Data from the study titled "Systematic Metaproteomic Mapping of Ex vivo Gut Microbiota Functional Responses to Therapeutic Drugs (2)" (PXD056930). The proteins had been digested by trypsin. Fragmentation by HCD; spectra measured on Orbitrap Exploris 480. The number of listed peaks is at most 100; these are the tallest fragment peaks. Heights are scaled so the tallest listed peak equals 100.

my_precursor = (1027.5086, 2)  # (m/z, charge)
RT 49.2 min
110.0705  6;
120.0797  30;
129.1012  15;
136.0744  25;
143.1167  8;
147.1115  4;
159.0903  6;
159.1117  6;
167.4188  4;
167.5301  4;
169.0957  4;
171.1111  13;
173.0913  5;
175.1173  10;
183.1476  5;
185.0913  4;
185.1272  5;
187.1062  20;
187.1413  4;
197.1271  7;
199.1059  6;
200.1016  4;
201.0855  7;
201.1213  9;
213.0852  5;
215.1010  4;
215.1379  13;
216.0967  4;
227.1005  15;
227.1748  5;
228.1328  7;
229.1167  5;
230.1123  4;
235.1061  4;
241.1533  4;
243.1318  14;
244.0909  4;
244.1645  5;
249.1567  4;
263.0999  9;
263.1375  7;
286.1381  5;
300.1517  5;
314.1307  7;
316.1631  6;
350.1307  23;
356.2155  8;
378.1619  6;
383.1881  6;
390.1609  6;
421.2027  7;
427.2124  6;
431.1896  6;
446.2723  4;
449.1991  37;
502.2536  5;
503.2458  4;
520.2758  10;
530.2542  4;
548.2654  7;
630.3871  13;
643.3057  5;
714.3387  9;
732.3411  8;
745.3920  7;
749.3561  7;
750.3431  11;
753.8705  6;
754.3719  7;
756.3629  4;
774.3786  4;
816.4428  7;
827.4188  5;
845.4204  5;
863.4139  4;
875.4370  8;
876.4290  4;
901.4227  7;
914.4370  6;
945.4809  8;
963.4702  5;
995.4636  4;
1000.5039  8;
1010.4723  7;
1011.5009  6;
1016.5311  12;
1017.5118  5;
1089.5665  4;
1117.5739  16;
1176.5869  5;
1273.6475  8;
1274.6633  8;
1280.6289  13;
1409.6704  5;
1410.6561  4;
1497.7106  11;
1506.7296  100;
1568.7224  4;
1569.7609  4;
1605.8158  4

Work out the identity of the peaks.
1506.7296: y(14)
449.1991: b(4)
120.0797: Imm-F
136.0744: Imm-Y
350.1307: int SFD
187.1062: b(2)
1117.5739: y(11)
227.1005: int PE
1280.6289: y(12)
215.1379: int TL
630.3871: y(6)
171.1111: int IG
1016.5311: y(10)
520.2758: a(5)
175.1173: y(1)
263.0999: int FD
143.1167: int IG-CO
945.4809: y(9)
548.2654: b(5)
197.1271: int VP
816.4428: y(8)
754.3719: y(14)^2 13C
421.2027: a(4)
201.0855: int AE
390.1609: int PEY
431.1896: b(4)-H2O
753.8705: y(14)^2
316.1631: b(3)-H2O
159.1117: a(2)
199.1059: int PE-CO
300.1517: int DAI
1409.6704: y(13)
173.0913: int TA
185.1272: int AI
530.2542: b(5)-H2O
215.1010: int DV
187.1413: int TL-CO
169.0957: b(2)-H2O
235.1061: int SF
446.2723: y(4)
1605.8158: y(15)
756.3629: b(7)-H2O

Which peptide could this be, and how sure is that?
- VSFDVPEYTAEADAIGTLR (99%)

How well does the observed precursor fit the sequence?
That is an error of +1.1 ppm, since the calculated m/z is 1027.5075.

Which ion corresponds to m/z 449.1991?
m/z 449.1991 is b(4): the first 4 residues (VSFD), charge 1+.

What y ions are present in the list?
y1, y4, y6, y8, y9, y10, y11, y12, y13, y14 and y15.

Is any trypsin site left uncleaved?
Count: 0.